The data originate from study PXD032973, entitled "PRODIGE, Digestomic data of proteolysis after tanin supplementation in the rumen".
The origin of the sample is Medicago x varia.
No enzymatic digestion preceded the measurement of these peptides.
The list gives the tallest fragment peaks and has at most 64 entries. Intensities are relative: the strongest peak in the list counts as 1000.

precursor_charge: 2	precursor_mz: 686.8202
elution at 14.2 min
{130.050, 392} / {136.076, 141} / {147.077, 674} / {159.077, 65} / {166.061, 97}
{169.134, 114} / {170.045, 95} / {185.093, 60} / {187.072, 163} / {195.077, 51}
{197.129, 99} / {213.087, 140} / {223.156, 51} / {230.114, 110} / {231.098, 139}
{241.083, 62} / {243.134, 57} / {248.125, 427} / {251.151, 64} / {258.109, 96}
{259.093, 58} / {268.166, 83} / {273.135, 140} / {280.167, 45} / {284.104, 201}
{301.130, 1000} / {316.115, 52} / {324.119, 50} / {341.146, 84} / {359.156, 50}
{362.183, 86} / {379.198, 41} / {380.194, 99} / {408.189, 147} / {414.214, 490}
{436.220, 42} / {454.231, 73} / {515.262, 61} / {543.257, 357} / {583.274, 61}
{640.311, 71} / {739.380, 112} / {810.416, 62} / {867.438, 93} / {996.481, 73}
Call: YHIEPVAGEETQ (very high, 99%)
Mods: none
Molecular formula: C60H89N15O22
Precursor mass error: -3.5 ppm
Explained intensity: 84%
Cleavages seen: 10 of 11
Protein match: Ribulose bisphosphate carboxylase large chain (rbcL, P04991)
Position in protein: 85-96
Measured neutral mass: 1371.626 Da
Stretches of unproven order: Y1-H2
Peak assignments: 130.050 -> y1-NH3; 136.076 -> immonium Y; 147.077 -> y1; 159.077 -> internal-GE-CO; 169.134 -> internal-PV-CO; 187.072 -> internal-GE; 197.129 -> internal-PV; 223.156 -> internal-HI-CO; 230.114 -> y2-H2O; 231.098 -> y2-NH3; 241.083 -> internal-EE-H2O; 243.134 -> internal-IE; 248.125 -> y2; 251.151 -> internal-HI; 258.109 -> internal-AGE; 259.093 -> internal-EE; 268.166 -> internal-PVA; 273.135 -> a2; 301.130 -> b2; 316.115 -> internal-GEE; 359.156 -> y3-H2O; 362.183 -> internal-HIE-H2O; 380.194 -> internal-HIE; 414.214 -> b3; 454.231 -> internal-PVAGE; 515.262 -> a4; 543.257 -> b4; 583.274 -> internal-PVAGEE; 640.311 -> b5; 739.380 -> b6; 810.416 -> b7; 867.438 -> b8; 996.481 -> b9